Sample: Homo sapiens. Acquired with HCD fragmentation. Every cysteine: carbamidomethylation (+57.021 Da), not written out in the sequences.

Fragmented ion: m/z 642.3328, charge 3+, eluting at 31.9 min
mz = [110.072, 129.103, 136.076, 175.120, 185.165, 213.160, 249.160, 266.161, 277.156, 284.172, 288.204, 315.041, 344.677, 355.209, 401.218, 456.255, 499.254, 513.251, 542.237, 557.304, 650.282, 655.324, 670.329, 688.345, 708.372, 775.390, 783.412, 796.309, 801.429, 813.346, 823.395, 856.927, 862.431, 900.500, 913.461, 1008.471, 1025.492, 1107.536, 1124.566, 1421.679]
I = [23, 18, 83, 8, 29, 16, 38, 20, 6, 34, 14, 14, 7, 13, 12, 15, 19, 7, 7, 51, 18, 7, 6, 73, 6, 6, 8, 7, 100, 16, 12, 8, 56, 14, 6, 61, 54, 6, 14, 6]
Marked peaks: y7 (801.43), immonium Y (136.08), y6 (688.35), b8-NH3 (1008.47), b7 (862.43), b8 (1025.49), y5 (557.30), int LY-CO (249.16), y2 (284.17), a2 (185.17), immonium H (110.07), y2-H2O (266.16), y1-H2O (129.10), b2 (213.16), y4 (456.26), b9 (1124.57), y8 (900.50), y3 (355.21), y7++ (401.22), y14++ (856.93), y7-H2O (783.41), y6++ (344.68), b8++ (513.25), y6-H2O (670.33), y15++ (913.46), y13++ (775.39), b9-NH3 (1107.54), int LY (277.16), y12 (1421.68)
Top hit: VLYKEDNYVIMTTAHK, 0.99
Monoisotopic mass: 1923.9764 Da
Error: +0.1 ppm
Measured neutral mass: 1923.977 Da